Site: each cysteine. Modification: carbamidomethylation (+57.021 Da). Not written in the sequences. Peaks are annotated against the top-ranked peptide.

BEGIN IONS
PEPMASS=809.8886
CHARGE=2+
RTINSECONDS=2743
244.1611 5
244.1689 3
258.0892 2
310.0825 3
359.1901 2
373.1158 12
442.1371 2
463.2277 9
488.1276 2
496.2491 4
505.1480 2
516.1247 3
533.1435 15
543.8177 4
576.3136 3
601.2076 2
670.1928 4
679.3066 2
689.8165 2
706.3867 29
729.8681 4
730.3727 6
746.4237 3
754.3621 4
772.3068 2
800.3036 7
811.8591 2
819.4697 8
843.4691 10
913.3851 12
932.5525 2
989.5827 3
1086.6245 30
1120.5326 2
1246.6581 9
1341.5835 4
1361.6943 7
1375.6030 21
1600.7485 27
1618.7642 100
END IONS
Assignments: y2+ 244.1689; y3+ 359.1901; y4+ 496.2491; y6+ 706.3867; y7+ 819.4697; y8+ 932.5525; y9+ 989.5827; y10+ 1086.6245; y10++ 543.8177; y11+ 1246.6581; y12+ 1361.6943; y13++ 729.8681; b2+ 258.0892; b3+ 373.1158; b4+ 533.1435; b7+ 800.3036; b8+ 913.3851; b12+ 1375.6030; b12-H2O++ 679.3066; a4+ 505.1480; a7+ 772.3068; p+ 1618.7642; internal PLHD 463.2277; y13++ iso1 730.3727
Suggested sequence: CPDCPGLLPLHDPK
Probability correct: 0.99
Modifications: only the fixed ones
Molecular formula: C70H111N19O21S2
Theoretical neutral mass: 1617.7643 Da
Measured neutral mass: 1617.763 Da
Order not shown by the fragments: P9-L10, P13-K14

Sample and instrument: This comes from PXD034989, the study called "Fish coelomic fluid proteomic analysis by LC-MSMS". The digestion used trypsin. Tandem mass spectra were obtained on timsTOF Pro.